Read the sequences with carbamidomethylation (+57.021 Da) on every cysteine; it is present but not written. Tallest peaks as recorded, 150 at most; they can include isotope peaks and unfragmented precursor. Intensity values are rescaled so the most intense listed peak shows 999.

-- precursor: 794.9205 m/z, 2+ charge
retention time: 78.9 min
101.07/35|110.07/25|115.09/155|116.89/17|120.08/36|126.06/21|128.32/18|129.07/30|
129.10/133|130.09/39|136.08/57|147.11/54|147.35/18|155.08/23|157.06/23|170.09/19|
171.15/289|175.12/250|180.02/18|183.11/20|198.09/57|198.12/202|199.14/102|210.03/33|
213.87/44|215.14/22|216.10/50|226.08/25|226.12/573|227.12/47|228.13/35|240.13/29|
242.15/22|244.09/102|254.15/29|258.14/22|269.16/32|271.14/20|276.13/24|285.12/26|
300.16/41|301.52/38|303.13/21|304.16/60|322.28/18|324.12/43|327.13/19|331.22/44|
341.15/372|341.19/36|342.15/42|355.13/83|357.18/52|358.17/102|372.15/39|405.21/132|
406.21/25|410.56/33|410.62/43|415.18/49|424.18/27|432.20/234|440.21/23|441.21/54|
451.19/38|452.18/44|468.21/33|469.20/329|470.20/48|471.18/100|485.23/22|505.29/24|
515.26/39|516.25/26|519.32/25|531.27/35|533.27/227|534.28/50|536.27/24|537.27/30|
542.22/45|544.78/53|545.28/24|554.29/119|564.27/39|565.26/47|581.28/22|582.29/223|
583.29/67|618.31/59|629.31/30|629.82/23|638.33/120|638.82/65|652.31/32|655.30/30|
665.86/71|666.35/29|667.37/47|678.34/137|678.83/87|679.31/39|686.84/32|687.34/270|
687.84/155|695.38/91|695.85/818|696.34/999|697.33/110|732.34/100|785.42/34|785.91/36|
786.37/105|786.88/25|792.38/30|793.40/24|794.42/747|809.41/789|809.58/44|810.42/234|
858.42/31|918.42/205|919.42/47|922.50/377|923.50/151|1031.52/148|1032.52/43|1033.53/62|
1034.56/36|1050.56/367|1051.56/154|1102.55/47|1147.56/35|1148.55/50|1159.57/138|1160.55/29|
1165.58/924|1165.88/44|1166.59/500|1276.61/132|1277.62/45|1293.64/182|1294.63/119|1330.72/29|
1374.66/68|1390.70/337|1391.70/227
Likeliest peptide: VVPQDQILYQTER [secure, 99%]
Mods: none
Molecular formula: C70H113N19O23
Calculated monoisotopic mass: 1587.8257 Da
From protein: Malectin domain-containing protein (DPMN_010685, A0A9D4N2H7)
Location: 82-94
Marked peaks: y1 = 175.12 | y2 = 304.16 | y3 = 405.21 | y4 = 533.27 | y6 = 809.41 | y7 = 922.50 | y8 = 1050.56 | y9 = 1165.58 | y10 = 1293.64 | y11 = 1390.70 | y11²⁺ = 695.85 | b2 = 199.14 | y4-H2O = 515.26 | y6-NH3 = 792.38 | y8-NH3 = 1033.53 | y9-NH3 = 1148.55 | y10-NH3 = 1276.61 | y10-H2O²⁺ = 638.33 | y11-H2O²⁺ = 686.84 | y11-NH3²⁺ = 687.34 | a2 = 171.15 | internal-PQ-CO = 198.12 | internal-QD-CO = 216.10 | internal-PQ = 226.12 | internal-QI = 242.15 | internal-QD = 244.09 | internal-PQD = 341.15 | internal-DQI = 357.18 | internal-QDQ = 372.15 | internal-VPQD = 440.21 | internal-PQDQ = 469.20 | internal-PQDQI = 582.29 | immonium Q = 101.07 | immonium Y = 136.08 | internal-PQ 13C = 227.12 | internal-PQD 13C = 342.15 | y3 13C = 406.21 | internal-PQDQ 13C = 470.20 | internal-PQDQI 13C = 583.29 | y10-H2O²⁺ 13C = 638.82 | y11-NH3²⁺ 13C = 687.84 | y6 13C = 810.42 | y7 13C = 923.50 | y8 13C = 1051.56 | y9 13C = 1166.59 | y10-NH3 13C = 1277.62 | y10 13C = 1294.63 | y11 13C = 1391.70

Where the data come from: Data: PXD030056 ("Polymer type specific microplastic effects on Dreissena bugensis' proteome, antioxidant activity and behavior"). Sample organism: Dreissena rostriformis bugensis. Sample details: material: digestive gland. Protease for the digest: trypsin. MS instrument: Q Exactive HF-X.